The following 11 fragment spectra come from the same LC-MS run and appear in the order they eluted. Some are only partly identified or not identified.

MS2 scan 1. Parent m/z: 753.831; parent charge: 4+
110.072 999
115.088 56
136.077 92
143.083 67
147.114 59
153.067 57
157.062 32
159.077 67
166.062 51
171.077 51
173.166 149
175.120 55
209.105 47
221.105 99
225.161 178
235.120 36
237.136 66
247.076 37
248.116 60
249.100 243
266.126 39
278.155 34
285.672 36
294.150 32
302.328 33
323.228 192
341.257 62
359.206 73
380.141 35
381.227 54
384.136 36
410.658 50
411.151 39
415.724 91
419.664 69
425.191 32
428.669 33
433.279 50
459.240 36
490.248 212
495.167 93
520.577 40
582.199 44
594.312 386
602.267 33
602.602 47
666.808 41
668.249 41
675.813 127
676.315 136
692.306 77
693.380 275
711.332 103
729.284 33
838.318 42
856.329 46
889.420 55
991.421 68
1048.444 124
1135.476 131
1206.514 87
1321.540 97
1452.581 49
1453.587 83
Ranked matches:
* [TMTpro]-SSDVHSSGSSDAHMDASGPSDSDMPSR picked at isotope +2 (prob. 99%)
Peak assignments:
175.12,y(1)
359.21,y(3)
490.25,y(4)
692.31,y(6)
991.42,y(9)
1048.44,y(10)
1135.48,y(11)
1206.51,y(12)
1321.54,y(13)
1452.58,y(14)
594.31,b(3)
693.38,b(4)
415.72,b(5) 2+
459.24,b(6) 2+
675.81,b(11) 2+
711.33,b(12) 2+
602.27,b(15) 3+
666.81,b(11)-H2O 2+
159.08,internal-AS
209.11,internal-AH
237.14,internal-VH
247.08,internal-MD
384.14,internal-HMD
110.07,H immonium
602.60,b(15) 3+ iso1
676.32,b(11) 2+ iso1
1453.59,y(14) iso1

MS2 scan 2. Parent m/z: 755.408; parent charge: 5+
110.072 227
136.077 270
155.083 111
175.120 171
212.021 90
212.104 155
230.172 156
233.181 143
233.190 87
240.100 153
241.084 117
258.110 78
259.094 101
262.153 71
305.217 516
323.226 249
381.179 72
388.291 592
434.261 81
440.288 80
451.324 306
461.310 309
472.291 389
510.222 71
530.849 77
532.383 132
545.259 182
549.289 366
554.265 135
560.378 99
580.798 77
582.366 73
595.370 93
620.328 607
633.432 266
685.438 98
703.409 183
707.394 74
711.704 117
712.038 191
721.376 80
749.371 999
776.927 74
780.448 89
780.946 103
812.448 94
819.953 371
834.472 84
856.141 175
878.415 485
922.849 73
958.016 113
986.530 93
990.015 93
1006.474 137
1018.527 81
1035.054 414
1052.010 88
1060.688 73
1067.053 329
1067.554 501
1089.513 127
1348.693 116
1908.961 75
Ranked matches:
* [TMTpro]-EDAEEQTVK[TMTpro]PGPEEAM[Oxidation]SEEGK[TMTpro]VPLSR picked at isotope +2 (prob. 99%)
Peak assignments:
175.12,y(1)
262.15,y(2)
472.29,y(4)
1060.69,y(7)
530.85,y(7) 2+
595.37,y(8) 2+
703.41,y(10) 2+
776.93,y(11) 2+
812.45,y(12) 2+
990.02,y(15) 2+
1018.53,y(16) 2+
1067.05,y(17) 2+
711.70,y(17) 3+
434.26,b(1)
549.29,b(2)
620.33,b(3)
749.37,b(4)
878.42,b(5)
1006.47,b(6)
819.95,b(9) 2+
1067.55,b(21) 3+
780.45,y(12)-CH4SO 2+
958.02,y(15)-CH4SO 2+
986.53,y(16)-CH4SO 2+
1035.05,y(17)-CH4SO 2+
1089.51,b(7)-H2O
721.38,a(4)
155.08,internal-PG
240.10,internal-EQ-H2O
241.08,internal-EE-H2O
258.11,internal-EQ
259.09,internal-EE
381.18,internal-PGPE
510.22,internal-PGPEE
532.38,internal-VK[TMTpro]
633.43,internal-TVK[TMTpro]
305.22,tag ion
712.04,y(17) 3+ iso1
780.95,y(12)-CH4SO 2+ iso1

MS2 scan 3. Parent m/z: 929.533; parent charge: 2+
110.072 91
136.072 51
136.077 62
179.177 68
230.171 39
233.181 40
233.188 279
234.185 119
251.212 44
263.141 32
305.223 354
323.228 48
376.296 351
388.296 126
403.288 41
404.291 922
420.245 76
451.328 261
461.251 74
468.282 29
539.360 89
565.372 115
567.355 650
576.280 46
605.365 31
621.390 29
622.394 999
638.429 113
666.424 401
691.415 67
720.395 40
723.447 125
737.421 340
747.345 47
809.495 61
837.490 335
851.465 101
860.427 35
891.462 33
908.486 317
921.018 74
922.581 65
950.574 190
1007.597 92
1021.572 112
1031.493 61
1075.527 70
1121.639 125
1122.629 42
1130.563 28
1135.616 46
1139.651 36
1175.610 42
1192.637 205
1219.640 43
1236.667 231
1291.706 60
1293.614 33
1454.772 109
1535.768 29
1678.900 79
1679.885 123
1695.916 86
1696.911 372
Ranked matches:
* [TMTpro]-VYVGNLGNN[Deamidated]GNK[TMTpro] (prob. 99%)
Peak assignments:
451.33,y(1)
565.37,y(2)
622.39,y(3)
737.42,y(4)
851.47,y(5)
908.49,y(6)
1021.57,y(7)
1135.62,y(8)
1192.64,y(9)
1291.71,y(10)
1454.77,y(11)
404.29,b(1)
567.36,b(2)
666.42,b(3)
723.45,b(4)
837.49,b(5)
950.57,b(6)
1007.60,b(7)
1121.64,b(8)
1236.67,b(9)
605.37,y(3)-NH3
720.40,y(4)-NH3
891.46,y(6)-NH3
1175.61,y(9)-NH3
1219.64,b(9)-NH3
376.30,a(1)
539.36,a(2)
638.43,a(3)
809.50,a(5)
922.58,a(6)
921.02,precursor-NH3 2+
263.14,internal-YV
136.08,Y immonium

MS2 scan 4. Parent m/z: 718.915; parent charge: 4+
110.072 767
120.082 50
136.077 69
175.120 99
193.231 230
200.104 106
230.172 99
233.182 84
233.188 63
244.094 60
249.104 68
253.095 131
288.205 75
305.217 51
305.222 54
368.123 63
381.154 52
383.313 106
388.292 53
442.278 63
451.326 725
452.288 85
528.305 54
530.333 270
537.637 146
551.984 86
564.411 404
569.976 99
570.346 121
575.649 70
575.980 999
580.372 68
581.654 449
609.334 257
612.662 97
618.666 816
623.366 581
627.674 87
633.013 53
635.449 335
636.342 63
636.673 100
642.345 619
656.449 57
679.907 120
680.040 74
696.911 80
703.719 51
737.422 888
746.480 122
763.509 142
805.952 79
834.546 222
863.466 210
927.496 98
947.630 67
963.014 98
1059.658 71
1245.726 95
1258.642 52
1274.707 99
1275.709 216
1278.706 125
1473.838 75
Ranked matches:
* [TMTpro]-RIVITGDADIDHDQALAQAIK[TMTpro] picked at isotope +1 (prob. 99%)
Peak assignments:
451.33,y(1)
564.41,y(2)
635.45,y(3)
763.51,y(4)
834.55,y(5)
947.63,y(6)
1059.66,b(7)
530.33,b(7) 2+
1245.73,b(9)
623.37,b(9) 2+
679.91,b(10) 2+
1473.84,b(11)
737.42,b(11) 2+
805.95,b(12) 2+
537.64,b(12) 3+
863.47,b(13) 2+
575.98,b(13) 3+
927.50,b(14) 2+
618.67,b(14) 3+
963.01,b(15) 2+
642.35,b(15) 3+
680.04,b(16) 3+
703.72,b(17) 3+
746.48,y(4)-NH3
656.45,b(3)-NH3
200.10,internal-QA
244.09,internal-DQ
253.10,internal-DH
368.12,internal-DHD
381.15,internal-HDQ
110.07,H immonium
305.22,tag ion

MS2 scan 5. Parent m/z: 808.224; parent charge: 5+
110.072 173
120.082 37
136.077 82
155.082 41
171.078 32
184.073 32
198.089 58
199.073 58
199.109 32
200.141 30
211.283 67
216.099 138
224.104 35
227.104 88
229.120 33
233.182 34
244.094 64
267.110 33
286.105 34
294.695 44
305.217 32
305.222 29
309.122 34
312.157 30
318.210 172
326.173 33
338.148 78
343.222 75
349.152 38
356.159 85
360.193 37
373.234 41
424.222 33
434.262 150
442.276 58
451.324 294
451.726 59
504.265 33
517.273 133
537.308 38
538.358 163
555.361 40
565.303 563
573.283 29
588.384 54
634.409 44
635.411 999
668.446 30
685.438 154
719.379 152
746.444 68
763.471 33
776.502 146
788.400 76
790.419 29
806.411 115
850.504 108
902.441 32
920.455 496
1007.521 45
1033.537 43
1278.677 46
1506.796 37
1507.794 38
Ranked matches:
* [TMTpro]-EMPGSNIESSPEVEERPAVLSALDQSQSQPSK[TMTpro] picked at isotope +2 (prob. 85%)
Peak assignments:
451.32,y(1)
538.36,y(2)
635.41,y(3)
318.21,y(3) 2+
763.47,y(4)
850.50,y(5)
790.42,y(12) 2+
434.26,b(1)
565.30,b(2)
719.38,b(4)
806.41,b(5)
920.46,b(6)
1033.54,b(7)
746.44,y(4)-NH3
373.23,y(4)-H2O 2+
788.40,b(5)-H2O
902.44,b(6)-H2O
537.31,a(2)
155.08,internal-PG
198.09,internal-QS-H2O
199.11,internal-PE-CO
216.10,internal-QS
227.10,internal-PE
229.12,internal-EV
244.09,internal-DQ
326.17,internal-PEV
356.16,internal-PGSN
305.22,tag ion

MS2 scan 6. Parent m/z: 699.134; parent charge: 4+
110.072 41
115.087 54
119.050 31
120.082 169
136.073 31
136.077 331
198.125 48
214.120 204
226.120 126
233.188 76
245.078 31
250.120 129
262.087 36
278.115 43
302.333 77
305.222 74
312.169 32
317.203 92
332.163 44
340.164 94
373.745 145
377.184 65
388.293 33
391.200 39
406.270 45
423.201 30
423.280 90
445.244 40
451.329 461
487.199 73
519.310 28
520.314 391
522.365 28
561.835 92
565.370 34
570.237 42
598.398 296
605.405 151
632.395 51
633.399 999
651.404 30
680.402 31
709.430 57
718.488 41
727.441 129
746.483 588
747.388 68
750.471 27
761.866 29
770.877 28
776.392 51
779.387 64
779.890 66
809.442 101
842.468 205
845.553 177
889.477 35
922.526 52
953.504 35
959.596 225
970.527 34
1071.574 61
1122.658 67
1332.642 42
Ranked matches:
* [TMTpro]-TNLIVNYLPQNM[Oxidation]TQDEFK[TMTpro] picked at isotope +1 (prob. 85%)
* [TMTpro]-TNLIVNYLP[Oxidation]QNMTQDEFK[TMTpro] picked at isotope +1 (prob. 10%)
Peak assignments (first sequence):
451.33,y(1)
598.40,y(2)
727.44,y(3)
842.47,y(4)
970.53,y(5)
1071.57,y(6)
1332.64,y(8)
779.39,y(10) 2+
406.27,b(1)
520.31,b(2)
633.40,b(3)
746.48,b(4)
845.55,b(5)
959.60,b(6)
1122.66,b(7)
709.43,y(3)-H2O
953.50,y(5)-NH3
747.39,y(10)-CH4SO 2+
770.88,y(10)-NH3 2+
605.41,a(3)
718.49,a(4)
198.13,internal-PQ-CO
214.12,internal-VN
226.12,internal-PQ
245.08,internal-DE
250.12,internal-NY-CO
262.09,internal-NM[Oxidation]
278.12,internal-NY
340.16,internal-PQN
377.18,internal-VNY
391.20,internal-NYL
487.20,internal-PQNM[Oxidation]
120.08,F immonium
136.08,Y immonium
779.89,y(10) 2+ iso1

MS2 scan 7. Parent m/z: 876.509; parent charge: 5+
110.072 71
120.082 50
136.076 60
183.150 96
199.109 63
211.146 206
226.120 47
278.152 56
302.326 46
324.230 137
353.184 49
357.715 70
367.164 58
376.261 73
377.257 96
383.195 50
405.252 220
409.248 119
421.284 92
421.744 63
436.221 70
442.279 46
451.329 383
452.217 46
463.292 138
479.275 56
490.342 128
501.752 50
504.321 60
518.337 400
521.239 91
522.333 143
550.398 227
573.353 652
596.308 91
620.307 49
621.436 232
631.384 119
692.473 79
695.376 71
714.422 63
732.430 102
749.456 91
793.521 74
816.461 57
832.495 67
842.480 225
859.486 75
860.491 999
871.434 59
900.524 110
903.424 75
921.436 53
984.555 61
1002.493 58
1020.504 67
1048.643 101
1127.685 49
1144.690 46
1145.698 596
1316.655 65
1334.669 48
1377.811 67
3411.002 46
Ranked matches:
* [TMTpro]-ASPATQPPPLLPPSTPGPDATVVGSAPTPLLPPSATAAVK[TMTpro] picked at isotope +1 (prob. 90%)
Peak assignments:
451.33,y(1)
550.40,y(2)
621.44,y(3)
692.47,y(4)
793.52,y(5)
1048.64,y(8)
1145.70,y(9)
573.35,y(9) 2+
376.26,b(1)
463.29,b(2)
631.38,b(4)
732.43,b(5)
860.49,b(6)
1377.81,b(11)
1127.69,y(9)-H2O
714.42,b(5)-H2O
842.48,b(6)-H2O
832.50,a(6)
183.15,internal-PL-CO
199.11,internal-TP
211.15,internal-PL
226.12,internal-QP
324.23,internal-PLL
353.18,internal-TPGP
367.16,internal-PGPD
383.20,internal-PPST
405.25,internal-PPPL
409.25,internal-PTPL
421.28,internal-PPLL
518.34,internal-PPPLL
522.33,internal-PTPLL

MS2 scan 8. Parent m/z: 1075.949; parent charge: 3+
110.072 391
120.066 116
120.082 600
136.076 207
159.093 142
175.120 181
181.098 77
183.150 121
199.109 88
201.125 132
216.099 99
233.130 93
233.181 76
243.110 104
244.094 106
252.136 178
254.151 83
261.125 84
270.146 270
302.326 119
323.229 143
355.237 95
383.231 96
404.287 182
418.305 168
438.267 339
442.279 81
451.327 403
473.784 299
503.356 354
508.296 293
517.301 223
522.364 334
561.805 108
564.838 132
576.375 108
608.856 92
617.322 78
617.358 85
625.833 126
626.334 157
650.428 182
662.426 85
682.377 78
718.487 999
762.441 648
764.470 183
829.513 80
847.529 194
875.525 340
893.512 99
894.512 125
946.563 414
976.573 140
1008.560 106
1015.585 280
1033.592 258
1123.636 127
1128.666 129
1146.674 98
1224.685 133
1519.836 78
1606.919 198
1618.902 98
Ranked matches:
* [TMTpro]-LSAGELASLSASQVPTALTFEEPVAK[TMTpro] picked at isotope +1 (prob. 99%)
Peak assignments:
451.33,y(1)
522.36,y(2)
718.49,y(4)
847.53,y(5)
976.57,y(6)
1123.64,y(7)
1224.69,y(8)
1606.92,y(12)
418.31,b(1)
576.38,b(3)
762.44,b(5)
875.53,b(6)
946.56,b(7)
1033.59,b(8)
1146.67,b(9)
1519.84,b(13)
1618.90,b(14)
829.51,y(5)-H2O
1015.59,b(8)-H2O
1128.67,b(9)-H2O
181.10,internal-PT-H2O
199.11,internal-PT
201.13,internal-SL
216.10,internal-SQ
252.14,internal-PTA-H2O
270.15,internal-PTA
383.23,internal-PTAL
120.08,F immonium

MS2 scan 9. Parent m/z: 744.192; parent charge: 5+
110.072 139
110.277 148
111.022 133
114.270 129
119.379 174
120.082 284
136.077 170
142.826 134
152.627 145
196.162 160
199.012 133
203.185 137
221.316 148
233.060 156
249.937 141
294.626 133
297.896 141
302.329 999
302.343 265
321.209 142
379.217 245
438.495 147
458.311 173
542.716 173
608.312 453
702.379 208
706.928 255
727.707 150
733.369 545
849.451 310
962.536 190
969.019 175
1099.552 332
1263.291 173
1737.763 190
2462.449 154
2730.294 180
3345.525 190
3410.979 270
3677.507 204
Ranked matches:
* [TMTpro]-LHDSISEEGHHYLIFDLVTGGELFEDIVAR picked at isotope +1 (prob. 60%)
Peak assignments:
458.31,y(4)
702.38,y(6)
849.45,y(7)
962.54,y(8)
379.22,b(4) 2+
608.31,b(8) 2+
1099.55,b(16) 2+
733.37,b(16) 3+
110.07,H immonium
120.08,F immonium
136.08,Y immonium

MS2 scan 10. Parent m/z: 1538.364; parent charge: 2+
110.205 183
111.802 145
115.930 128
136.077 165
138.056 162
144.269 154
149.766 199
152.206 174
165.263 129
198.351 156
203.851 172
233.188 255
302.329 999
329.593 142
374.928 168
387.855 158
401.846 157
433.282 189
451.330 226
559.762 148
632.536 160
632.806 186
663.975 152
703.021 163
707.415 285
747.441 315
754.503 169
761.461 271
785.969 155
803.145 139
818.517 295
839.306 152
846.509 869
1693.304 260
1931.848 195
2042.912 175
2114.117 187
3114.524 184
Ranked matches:
* [TMTpro]-QGLSGVPILSEEELSLLDEFYK[TMTpro] picked at isotope +1 (prob. 60%)
Peak assignments:
761.46,y(3)
433.28,b(1)
747.44,b(5)
846.51,b(6)
2114.12,y(15)-H2O
136.08,Y immonium

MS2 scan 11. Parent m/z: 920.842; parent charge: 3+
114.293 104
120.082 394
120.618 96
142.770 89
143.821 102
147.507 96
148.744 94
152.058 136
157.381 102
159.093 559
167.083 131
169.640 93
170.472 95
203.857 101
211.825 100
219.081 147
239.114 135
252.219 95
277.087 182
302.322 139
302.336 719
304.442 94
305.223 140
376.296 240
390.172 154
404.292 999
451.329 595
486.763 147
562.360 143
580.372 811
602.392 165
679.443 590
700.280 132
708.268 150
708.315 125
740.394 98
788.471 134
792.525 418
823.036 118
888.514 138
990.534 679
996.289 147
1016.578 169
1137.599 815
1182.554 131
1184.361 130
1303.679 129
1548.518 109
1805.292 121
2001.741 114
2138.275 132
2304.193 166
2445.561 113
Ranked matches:
* [TMTpro]-VPTWSDFPSWAM[Oxidation]ELLVEK[TMTpro] picked at isotope +1 (prob. 85%)
Peak assignments:
451.33,y(1)
580.37,y(2)
679.44,y(3)
792.53,y(4)
404.29,b(1)
602.39,b(3)
788.47,b(4)
990.53,b(6)
1137.60,b(7)
562.36,y(2)-H2O
1303.68,b(9)-H2O
376.30,a(1)
219.08,internal-AM[Oxidation]
277.09,internal-M[Oxidation]E
390.17,internal-M[Oxidation]EL
120.08,F immonium
159.09,W immonium

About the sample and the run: The sample under study is from Mus musculus. Sample details: material: whole brain. Protease used: trypsin. MS/MS on Q Exactive HF-X, fragmentation by HCD.